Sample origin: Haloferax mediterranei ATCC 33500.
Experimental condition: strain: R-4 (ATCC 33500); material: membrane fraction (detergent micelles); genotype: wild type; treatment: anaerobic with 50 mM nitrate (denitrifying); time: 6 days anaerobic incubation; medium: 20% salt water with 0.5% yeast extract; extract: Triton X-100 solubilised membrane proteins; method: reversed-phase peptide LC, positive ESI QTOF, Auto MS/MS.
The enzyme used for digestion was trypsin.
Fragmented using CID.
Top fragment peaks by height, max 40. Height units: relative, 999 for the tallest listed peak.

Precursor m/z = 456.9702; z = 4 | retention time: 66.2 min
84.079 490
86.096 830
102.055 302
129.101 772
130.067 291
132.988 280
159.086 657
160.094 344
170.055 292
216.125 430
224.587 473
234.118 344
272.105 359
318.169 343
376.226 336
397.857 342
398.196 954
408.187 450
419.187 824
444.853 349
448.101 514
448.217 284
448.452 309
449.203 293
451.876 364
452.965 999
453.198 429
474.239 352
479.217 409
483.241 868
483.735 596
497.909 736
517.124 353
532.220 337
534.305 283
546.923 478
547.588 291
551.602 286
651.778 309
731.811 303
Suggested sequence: no peptide assigned
Measured neutral mass: 1823.852 Da